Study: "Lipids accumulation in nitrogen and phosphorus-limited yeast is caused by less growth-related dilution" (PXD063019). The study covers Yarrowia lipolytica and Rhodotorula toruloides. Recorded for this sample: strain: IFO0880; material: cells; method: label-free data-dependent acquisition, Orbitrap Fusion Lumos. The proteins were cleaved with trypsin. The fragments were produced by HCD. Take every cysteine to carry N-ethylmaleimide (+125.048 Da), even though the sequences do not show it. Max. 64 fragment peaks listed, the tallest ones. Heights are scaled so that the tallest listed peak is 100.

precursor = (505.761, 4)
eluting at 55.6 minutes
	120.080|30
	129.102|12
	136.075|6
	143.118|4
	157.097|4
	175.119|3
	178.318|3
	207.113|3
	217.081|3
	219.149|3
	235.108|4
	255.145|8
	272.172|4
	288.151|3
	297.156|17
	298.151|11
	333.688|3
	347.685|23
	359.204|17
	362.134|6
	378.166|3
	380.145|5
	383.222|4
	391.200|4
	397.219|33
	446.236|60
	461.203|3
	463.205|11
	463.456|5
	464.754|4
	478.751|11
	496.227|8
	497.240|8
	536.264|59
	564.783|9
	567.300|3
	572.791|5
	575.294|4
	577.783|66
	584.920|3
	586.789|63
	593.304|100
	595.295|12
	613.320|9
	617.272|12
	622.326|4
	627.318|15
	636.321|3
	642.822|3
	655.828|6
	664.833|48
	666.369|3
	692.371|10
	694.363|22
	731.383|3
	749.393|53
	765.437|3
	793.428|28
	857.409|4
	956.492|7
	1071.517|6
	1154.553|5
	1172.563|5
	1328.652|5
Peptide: RDSHVVVYDTVGVFSSPR (confidence 99%)
PTMs: none
Elemental formula: C89H138N26O28
Theoretical neutral mass: 2019.0174 Da
Matched intensity: 89%
Residues the ladder does not order: R1-H4
Ions assigned:
	120.080|30 (imm. F)
	129.102|12 (int. VG-CO)
	136.075|6 (imm. Y)
	143.118|4 (none)
	157.097|4 (int. VG)
	175.119|3 (y1)
	178.318|3 (none)
	207.113|3 (int. FS-CO)
	217.081|3 (int. DT)
	219.149|3 (none)
	235.108|4 (int. FS)
	255.145|8 (y2-NH3)
	272.172|4 (y2)
	288.151|3 (y5-H2O 2+)
	297.156|17 (y5 2+)
	298.151|11 (b5 2+)
	333.688|3 (none)
	347.685|23 (b6 2+)
	359.204|17 (y3)
	362.134|6 (int. YDT-H2O)
	378.166|3 (int. VYD)
	380.145|5 (int. YDT)
	383.222|4 (none)
	391.200|4 (int. GVFS)
	397.219|33 (b7 2+)
	446.236|60 (y4)
	461.203|3 (none)
	463.205|11 (none)
	463.456|5 (none)
	464.754|4 (none)
	478.751|11 (b8 2+)
	496.227|8 (b4)
	497.240|8 (none)
	536.264|59 (b9 2+)
	564.783|9 (none)
	567.300|3 (a5)
	572.791|5 (none)
	575.294|4 (y5-H2O)
	577.783|66 (b10-H2O 2+)
	584.920|3 (none)
	586.789|63 (b10 2+)
	593.304|100 (y5)
	595.295|12 (b5)
	613.320|9 (none)
	617.272|12 (none)
	622.326|4 (none)
	627.318|15 (b11-H2O 2+)
	636.321|3 (b11 2+)
	642.822|3 (none)
	655.828|6 (b12-H2O 2+)
	664.833|48 (b12 2+)
	666.369|3 (a6)
	692.371|10 (y6)
	694.363|22 (b6)
	731.383|3 (y7-H2O)
	749.393|53 (y7)
	765.437|3 (a7)
	793.428|28 (b7)
	857.409|4 (none)
	956.492|7 (b8)
	1071.517|6 (b9)
	1154.553|5 (b10-H2O)
	1172.563|5 (b10)
	1328.652|5 (b12)